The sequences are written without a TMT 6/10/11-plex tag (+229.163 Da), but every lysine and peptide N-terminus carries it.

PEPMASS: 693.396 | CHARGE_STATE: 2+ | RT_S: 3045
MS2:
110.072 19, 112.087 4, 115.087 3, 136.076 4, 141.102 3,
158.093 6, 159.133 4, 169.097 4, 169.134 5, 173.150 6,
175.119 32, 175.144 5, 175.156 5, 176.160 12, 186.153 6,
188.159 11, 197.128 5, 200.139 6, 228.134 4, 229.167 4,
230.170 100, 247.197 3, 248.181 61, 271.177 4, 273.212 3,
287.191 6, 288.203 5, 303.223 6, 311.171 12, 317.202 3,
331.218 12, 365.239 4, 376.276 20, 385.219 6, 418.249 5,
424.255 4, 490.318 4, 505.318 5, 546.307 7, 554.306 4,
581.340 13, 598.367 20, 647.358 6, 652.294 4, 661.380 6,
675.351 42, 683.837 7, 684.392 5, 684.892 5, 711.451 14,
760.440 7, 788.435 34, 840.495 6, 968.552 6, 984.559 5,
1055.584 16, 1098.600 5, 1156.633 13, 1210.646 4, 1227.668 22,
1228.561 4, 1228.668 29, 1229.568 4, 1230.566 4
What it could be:
- TSQEIPVNIR | 99%
Modifications: only the fixed ones; Calculated monoisotopic mass: 1384.7877 Da; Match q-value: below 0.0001; Protein match: Cytosolic non-specific dipeptidase (CNDP2, F7B5P1); Location: 150-159; Protein's organism: Equus caballus; Order not fixed by the main ion series: P6-V7
Annotated peaks:
175.119	y1
288.203	y2
598.367	y5
711.451	y6
840.495	y7
968.552	y8
1055.584	y9
331.218	b1
418.249	b2
546.307	b3
675.351	b4
788.435	b5
984.559	b7
1098.600	b8
158.093	y1-NH3
271.177	y2-NH3
385.219	y3-NH3
581.340	y5-NH3
303.223	a1
647.358	a4
760.440	a5
684.392	prec-H2O^2
684.892	prec-NH3^2
311.171	int PVN
424.255	int IPVN
112.087	R-NH3 immonium
230.170	tag ion

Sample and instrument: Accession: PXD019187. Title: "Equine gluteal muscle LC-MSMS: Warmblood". The sample comes from Equus caballus. Sample details: strain: Warmblood; material: gluteus medius muscle; mixed groups: myofibrillar myopathy and control horses in one TMT10 set; extract: RIPA buffer protein extract, tryptic peptides. Protein digestion was performed with trypsin. Analysis was carried out on Q Exactive HF.